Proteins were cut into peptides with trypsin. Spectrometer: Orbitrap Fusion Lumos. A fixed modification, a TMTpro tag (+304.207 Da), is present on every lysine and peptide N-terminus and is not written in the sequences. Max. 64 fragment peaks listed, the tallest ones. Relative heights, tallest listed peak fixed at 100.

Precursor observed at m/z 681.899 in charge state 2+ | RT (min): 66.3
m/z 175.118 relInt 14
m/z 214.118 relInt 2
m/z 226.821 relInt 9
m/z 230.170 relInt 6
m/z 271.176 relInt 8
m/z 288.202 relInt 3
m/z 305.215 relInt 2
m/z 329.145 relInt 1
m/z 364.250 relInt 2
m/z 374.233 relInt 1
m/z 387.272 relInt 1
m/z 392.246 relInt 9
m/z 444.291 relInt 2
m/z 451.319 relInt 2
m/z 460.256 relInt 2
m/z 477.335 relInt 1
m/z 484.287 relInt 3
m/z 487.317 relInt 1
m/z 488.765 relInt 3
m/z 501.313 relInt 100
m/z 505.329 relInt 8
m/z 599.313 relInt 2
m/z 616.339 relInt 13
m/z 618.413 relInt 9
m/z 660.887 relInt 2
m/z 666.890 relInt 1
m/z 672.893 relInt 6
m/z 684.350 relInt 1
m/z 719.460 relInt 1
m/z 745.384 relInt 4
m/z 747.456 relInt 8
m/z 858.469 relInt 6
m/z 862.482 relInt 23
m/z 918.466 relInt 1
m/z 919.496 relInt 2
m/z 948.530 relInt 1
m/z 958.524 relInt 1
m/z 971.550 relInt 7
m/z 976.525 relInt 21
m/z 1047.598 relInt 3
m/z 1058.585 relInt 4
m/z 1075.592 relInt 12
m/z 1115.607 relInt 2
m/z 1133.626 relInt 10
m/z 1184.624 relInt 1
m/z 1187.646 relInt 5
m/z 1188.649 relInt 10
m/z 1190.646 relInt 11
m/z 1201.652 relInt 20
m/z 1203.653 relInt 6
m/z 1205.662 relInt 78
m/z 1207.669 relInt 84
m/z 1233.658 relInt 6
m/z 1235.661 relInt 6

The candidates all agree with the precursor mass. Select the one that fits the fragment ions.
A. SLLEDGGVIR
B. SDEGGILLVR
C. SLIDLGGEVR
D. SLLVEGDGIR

A

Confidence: 0.99
Assignments: 175.118 -> y1; 288.202 -> y2; 387.272 -> y3; 444.291 -> y4; 501.313 -> y5; 616.339 -> y6; 745.384 -> y7; 858.469 -> y8; 971.550 -> y9; 392.246 -> b1; 505.329 -> b2; 618.413 -> b3; 747.456 -> b4; 862.482 -> b5; 919.496 -> b6; 976.525 -> b7; 1075.592 -> b8; 271.176 -> y2-NH3; 484.287 -> y5-NH3; 599.313 -> y6-NH3; 487.317 -> b2-H2O; 364.250 -> a1; 477.335 -> a2; 719.460 -> a4; 948.530 -> a7; 1047.598 -> a8; 672.893 -> p-H2O(2+); 214.118 -> GGV internal; 329.145 -> DGGV internal; 305.215 -> intact tag